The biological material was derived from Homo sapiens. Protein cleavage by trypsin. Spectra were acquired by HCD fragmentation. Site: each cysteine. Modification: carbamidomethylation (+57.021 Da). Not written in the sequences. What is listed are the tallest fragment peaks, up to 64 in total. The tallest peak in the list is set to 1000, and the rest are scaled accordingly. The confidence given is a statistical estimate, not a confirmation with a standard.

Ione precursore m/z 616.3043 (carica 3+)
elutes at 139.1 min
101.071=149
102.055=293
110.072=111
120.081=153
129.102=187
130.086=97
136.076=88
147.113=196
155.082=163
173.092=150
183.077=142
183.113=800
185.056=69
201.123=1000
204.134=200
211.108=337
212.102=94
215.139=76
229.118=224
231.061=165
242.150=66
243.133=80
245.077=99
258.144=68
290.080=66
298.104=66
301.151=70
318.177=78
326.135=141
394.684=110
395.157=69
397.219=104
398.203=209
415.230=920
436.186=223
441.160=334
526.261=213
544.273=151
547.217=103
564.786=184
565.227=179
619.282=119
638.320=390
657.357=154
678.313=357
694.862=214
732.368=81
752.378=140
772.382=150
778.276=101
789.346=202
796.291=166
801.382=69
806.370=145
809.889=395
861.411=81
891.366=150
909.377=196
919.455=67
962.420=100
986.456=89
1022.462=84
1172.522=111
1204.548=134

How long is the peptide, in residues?
It contains 16 residues.

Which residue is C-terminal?
It is lysine (K).

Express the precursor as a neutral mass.
Evaluating 3 × (m/z − 1.00728) gives 1845.891 Da.

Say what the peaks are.
201.123: a2
415.230: y4
809.889: y14(2+)
638.320: y11(2+)
211.108: b2-18
441.160: b4-18
102.055: a1
229.118: b2
694.862: y12(2+)
526.261: y5-18
398.203: y4-17
204.134: y2
147.113: y1
129.102: y1-18
564.786: y10(2+)
231.061: DD internal
657.357: y6
120.081: immonium F
544.273: y5
772.382: y7
326.135: b3-18
752.378: y13(2+)
1172.522: b10-18
397.219: y4-18
130.086: y1-17
212.102: PN internal
986.456: b8-18
243.133: IE internal
318.177: y3
215.139: IE-28 internal
301.151: y3-17
801.382: y14-17(2+)

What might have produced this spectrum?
{"EVDDLFREADIEPNGK": 0.90}

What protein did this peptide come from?
Calmodulin-like protein 4 (CALML4, Q96GE6), residues 164 to 179.

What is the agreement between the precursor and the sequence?
Theoretical m/z = 616.2988, thus error = +9.0 ppm.

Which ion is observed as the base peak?
mz=201.123; ion=a2; description=the first 2 residues (EV), charge 1+, minus CO